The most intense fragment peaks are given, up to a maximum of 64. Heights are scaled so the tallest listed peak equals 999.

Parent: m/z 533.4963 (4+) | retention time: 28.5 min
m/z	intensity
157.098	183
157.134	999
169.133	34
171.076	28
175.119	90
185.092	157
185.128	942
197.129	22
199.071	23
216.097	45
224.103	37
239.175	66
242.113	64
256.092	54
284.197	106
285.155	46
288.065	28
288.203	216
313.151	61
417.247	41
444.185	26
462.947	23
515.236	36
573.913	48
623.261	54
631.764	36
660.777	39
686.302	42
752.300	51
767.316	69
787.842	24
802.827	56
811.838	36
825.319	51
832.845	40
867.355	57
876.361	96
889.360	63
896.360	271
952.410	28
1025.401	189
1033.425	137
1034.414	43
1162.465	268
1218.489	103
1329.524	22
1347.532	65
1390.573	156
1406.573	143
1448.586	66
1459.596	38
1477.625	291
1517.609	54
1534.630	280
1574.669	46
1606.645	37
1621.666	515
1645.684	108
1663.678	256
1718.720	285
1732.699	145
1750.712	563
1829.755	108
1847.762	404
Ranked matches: {"AIVPSGASTGQHEAC(gsh)ELR": "very likely, 90%"}
Molecular formula: C85H139N27O33S2; Share of listed intensity explained: 63%; Bonds covered: 14 of 17; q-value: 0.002; Species: Sordaria macrospora; Measured neutral mass: 2129.956 Da
Assigned peaks: {"y1": 175.119, "y2": 288.203, "y3": 417.247, "y4": 825.319, "y5": 896.360, "y6": 1025.401, "y7": 1162.465, "y9": 1347.532, "y10": 1448.586, "y12": 1606.645, "y13": 1663.678, "y14": 1750.712, "y15": 1847.762, "b2": 185.128, "b3": 284.197, "y9-H2O": 1329.524, "y11-H2O": 1517.609, "y14-H2O": 1732.699, "y15-H2O": 1829.755, "a2": 157.134, "int(PS-CO)": 157.098, "int(VP-CO)": 169.133, "int(PS)": 185.092, "int(VP)": 197.129, "int(SGA)": 216.097, "int(PSG-H2O)": 224.103, "int(PSG)": 242.113, "int(PSGA)": 313.151}

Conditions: The sample derives from Sordaria macrospora. The sample: strain: R19027 (wild type); genotype: wild type; genome: PRJNA391581; material: mycelium; time: 7 days; medium: BMM liquid medium; method: trypsin digestion, pH 8. Protease for the digest: trypsin.